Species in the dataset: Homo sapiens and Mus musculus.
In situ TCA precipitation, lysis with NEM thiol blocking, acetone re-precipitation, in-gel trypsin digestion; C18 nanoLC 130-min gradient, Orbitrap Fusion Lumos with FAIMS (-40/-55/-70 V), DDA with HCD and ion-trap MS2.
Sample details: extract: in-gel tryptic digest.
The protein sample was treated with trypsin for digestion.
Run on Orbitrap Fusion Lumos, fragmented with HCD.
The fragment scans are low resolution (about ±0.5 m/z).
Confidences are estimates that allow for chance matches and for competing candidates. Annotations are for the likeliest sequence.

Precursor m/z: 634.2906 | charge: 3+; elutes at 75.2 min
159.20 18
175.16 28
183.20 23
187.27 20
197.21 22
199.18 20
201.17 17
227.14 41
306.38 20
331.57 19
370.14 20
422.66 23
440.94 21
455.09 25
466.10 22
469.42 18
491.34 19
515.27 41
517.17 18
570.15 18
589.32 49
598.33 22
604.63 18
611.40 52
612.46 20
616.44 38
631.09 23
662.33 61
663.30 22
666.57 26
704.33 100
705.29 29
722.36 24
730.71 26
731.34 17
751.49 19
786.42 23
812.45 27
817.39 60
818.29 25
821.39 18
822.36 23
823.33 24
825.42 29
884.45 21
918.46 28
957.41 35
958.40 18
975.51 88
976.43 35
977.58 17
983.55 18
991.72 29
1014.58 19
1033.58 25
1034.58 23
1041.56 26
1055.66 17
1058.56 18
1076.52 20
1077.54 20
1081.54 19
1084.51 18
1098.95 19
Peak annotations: imm(W) (159.20), y1+ (175.16), b5+ (515.27), y3+ (589.32), y9-H2O++ (611.40), b6+ (662.33), b6+ M+1 (663.30), y4+ (704.33), y4+ M+1 (705.29), y5+ (817.39), y5+ M+1 (818.29), b7+ (825.42), y6+ (918.46), y7+ (975.51), y7+ M+1 (976.43), b9+ (983.55), y8-H2O+ (1058.56), y8+ (1076.52), b10+ (1084.51)
Candidate: KGTDIM(ox)YTGTLDC(nem)WR [near certain]
Chemical formula: C82H125N21O27S2 | Calculated monoisotopic mass: 1899.8495 Da | Precursor error: +0.2 ppm | Bonds covered: 9 of 14 | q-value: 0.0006 | Measured neutral mass: 1899.850 Da